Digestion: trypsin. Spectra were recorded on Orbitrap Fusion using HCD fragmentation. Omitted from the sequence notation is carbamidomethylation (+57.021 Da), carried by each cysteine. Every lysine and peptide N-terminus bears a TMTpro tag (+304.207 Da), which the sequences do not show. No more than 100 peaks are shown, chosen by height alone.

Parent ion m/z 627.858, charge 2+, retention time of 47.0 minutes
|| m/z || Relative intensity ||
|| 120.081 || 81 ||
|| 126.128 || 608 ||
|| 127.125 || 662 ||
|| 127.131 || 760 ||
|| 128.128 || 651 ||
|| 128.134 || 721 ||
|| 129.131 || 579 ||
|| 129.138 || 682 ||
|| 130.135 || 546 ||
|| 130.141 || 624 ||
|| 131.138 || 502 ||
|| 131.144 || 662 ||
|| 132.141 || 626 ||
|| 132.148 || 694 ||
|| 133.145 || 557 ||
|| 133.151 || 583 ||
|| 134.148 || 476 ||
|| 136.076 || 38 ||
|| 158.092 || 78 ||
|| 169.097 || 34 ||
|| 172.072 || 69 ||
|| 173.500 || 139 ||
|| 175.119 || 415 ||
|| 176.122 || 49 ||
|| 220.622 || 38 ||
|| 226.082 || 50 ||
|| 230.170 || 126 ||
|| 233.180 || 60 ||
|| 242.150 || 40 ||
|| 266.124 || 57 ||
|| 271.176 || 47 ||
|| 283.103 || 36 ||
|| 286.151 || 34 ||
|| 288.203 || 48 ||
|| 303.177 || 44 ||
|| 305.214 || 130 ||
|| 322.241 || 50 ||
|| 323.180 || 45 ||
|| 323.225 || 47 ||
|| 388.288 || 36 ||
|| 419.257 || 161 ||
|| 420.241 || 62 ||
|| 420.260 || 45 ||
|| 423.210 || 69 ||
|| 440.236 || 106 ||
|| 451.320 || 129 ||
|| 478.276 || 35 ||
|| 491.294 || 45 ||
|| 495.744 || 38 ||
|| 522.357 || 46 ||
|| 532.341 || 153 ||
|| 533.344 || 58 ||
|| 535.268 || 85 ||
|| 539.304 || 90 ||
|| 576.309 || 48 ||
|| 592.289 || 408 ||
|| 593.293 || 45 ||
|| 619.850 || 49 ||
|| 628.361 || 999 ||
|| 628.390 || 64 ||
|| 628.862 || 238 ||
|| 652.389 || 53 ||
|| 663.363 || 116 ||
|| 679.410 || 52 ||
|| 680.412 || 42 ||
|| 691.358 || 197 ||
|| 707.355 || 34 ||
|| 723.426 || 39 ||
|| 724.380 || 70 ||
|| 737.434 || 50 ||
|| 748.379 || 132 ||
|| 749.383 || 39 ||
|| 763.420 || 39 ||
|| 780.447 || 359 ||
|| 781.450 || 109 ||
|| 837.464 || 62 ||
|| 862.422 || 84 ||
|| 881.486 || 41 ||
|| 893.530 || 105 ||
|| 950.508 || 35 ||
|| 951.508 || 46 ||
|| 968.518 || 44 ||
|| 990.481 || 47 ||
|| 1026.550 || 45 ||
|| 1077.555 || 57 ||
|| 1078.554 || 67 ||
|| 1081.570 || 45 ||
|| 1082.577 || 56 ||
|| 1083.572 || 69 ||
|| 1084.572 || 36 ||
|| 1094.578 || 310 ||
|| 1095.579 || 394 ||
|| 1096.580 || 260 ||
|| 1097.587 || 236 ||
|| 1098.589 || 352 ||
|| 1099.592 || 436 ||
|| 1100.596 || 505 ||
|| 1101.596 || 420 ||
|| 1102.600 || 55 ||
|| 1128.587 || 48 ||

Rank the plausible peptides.
NLFGSGSLR
Confidence: 0.99

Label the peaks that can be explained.
y1 +R at 175.119, y2 +L at 288.203, y6 at 576.309, b1 +N at 419.257, b2 +L at 532.341, b3 +F at 679.410, y1-17 at 158.092, y2-17 at 271.176, F immonium at 120.081, whole tag at 305.214, reporter ion at 126.128, reporter ion at 127.125, reporter ion at 127.131, reporter ion at 128.128, reporter ion at 128.134, reporter ion at 129.131, reporter ion at 129.138, reporter ion at 130.135, reporter ion at 130.141, reporter ion at 131.138, reporter ion at 131.144, reporter ion at 132.141, reporter ion at 132.148, reporter ion at 133.145, reporter ion at 133.151, reporter ion at 134.148, y1 13C at 176.122, b1 13C at 420.260, b2 13C at 533.344, b3 13C at 680.412

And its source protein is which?
Kinesin-like protein KIF1A (Kif1a, F1M4A4), residues 1323 to 1331.